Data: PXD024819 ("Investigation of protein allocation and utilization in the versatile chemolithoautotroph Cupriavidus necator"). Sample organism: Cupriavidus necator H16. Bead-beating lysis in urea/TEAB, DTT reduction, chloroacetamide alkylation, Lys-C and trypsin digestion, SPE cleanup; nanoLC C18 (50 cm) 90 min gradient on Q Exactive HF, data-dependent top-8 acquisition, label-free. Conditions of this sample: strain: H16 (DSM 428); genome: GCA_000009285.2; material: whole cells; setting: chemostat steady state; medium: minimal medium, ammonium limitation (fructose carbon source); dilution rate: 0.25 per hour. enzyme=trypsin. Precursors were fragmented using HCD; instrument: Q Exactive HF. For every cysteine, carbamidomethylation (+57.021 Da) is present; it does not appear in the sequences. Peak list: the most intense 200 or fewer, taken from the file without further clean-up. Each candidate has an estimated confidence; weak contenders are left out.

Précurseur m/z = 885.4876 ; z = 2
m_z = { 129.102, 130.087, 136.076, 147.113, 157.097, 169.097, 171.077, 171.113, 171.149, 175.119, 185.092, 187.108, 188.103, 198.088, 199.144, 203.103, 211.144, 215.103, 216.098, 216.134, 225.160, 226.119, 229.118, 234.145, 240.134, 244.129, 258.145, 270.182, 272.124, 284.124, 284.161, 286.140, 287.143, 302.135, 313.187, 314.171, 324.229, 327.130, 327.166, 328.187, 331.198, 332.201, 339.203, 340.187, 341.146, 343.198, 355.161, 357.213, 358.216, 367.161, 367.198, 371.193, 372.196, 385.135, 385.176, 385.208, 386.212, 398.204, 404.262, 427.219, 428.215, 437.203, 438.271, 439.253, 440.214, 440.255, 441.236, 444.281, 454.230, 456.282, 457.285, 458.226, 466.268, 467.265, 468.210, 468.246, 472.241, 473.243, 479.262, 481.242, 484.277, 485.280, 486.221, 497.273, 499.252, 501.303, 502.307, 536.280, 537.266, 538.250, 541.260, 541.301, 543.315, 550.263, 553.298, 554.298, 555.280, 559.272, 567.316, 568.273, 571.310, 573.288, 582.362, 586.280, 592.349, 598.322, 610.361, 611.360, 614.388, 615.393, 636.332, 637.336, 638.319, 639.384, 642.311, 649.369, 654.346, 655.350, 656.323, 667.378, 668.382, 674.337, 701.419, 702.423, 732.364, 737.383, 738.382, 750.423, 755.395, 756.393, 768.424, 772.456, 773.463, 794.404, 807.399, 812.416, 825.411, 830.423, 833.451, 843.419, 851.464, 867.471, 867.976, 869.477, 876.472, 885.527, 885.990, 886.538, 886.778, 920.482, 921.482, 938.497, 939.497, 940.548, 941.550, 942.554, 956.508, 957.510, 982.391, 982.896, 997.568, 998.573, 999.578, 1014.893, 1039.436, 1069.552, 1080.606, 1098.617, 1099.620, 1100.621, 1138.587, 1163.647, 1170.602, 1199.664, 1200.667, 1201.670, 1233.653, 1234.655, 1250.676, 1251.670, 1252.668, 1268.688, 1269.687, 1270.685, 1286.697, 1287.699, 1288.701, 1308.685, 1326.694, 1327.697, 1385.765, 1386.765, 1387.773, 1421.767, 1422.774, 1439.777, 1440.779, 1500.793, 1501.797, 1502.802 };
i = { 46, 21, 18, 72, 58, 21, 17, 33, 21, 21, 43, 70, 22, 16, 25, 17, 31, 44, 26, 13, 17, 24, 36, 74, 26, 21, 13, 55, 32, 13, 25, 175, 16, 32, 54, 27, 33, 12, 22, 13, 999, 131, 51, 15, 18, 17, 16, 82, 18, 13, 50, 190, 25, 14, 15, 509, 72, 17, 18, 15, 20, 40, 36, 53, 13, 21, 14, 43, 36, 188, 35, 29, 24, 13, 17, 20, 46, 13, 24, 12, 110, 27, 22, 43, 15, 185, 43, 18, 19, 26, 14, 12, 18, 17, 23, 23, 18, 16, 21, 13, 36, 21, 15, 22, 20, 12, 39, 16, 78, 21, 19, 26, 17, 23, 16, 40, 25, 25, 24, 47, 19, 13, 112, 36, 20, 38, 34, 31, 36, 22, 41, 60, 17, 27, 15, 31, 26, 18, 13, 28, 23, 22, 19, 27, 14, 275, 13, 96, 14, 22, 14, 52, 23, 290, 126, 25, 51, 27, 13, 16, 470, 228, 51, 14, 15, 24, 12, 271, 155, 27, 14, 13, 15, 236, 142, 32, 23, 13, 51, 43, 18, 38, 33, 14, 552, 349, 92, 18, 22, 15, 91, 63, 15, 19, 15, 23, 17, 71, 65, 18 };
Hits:
* VGIDVSTTGPAASIGIPSK, confident, 99%
Modified residues: none | Molecular formula: C77H132N20O27 | Calculated mass: 1768.9571 Da | Mass error: +2.0 ppm | Share of listed intensity explained: 72% | Backbone bonds with an ion: 16 of 18 | Taxon: Cupriavidus necator | Measured neutral mass: 1768.961 Da | Order not shown by the fragments: V1-G2, P10-A11
Peak identities: a2 129.102; y1-NH3 130.087; y1 147.113; b2 157.097; internal-PA 169.097; internal-GI 171.113; internal-PS 185.092; internal-VS 187.108; internal-TT 203.103; internal-IP 211.144; internal-DV 215.103; y2-H2O 216.134; internal-GPA 226.119; internal-ID 229.118; y2 234.145; internal-PAA 240.134; internal-SIG 258.145; b3 270.182; internal-DVS-H2O 284.124; internal-GID 286.140; internal-GID iso1 287.143; internal-DVS 302.135; y3-H2O 313.187; y3-NH3 314.171; internal-TGPA 327.166; internal-IDV 328.187; y3 331.198; y3 iso1 332.201; internal-AASI 343.198; a4 357.213; a4 iso1 358.216; b4-H2O 367.198; b4 385.208; b4 iso1 386.212; y4 444.281; a5 456.282; a5 iso1 457.285; b5-H2O 466.268; b5 484.277; b5 iso1 485.280; internal-PAASIG 497.273; y5 501.303; y5 iso1 502.307; y12-NH3^2+ 541.301; a6 543.315; b6-H2O 553.298; b6 571.310; y6 614.388; y6 iso1 615.393; b7-H2O 654.346; y7 701.419; y7 iso1 702.423; b8-H2O 755.395; b8-H2O iso1 756.393; y8 772.456; y8 iso1 773.463; b9-H2O 812.416; b9 830.423; y10 940.548; y10 iso1 941.550; y10 iso2 942.554; y11 997.568; y11 iso1 998.573; y11 iso2 999.578; b12 1069.552; y12-H2O 1080.606; y12 1098.617; y12 iso1 1099.620; y12 iso2 1100.621; y13 1199.664; y13 iso1 1200.667; y13 iso2 1201.670; y14-H2O 1268.688; y14-H2O iso1 1269.687; y14-H2O iso2 1270.685; y14 1286.697; y14 iso1 1287.699; y14 iso2 1288.701; b15-H2O 1308.685; b15 1326.694; b15 iso1 1327.697; y15 1385.765; y15 iso1 1386.765; y15 iso2 1387.773; b16-H2O 1421.767; b16-H2O iso1 1422.774; b16 1439.777; b16 iso1 1440.779; y16 1500.793; y16 iso1 1501.797; y16 iso2 1502.802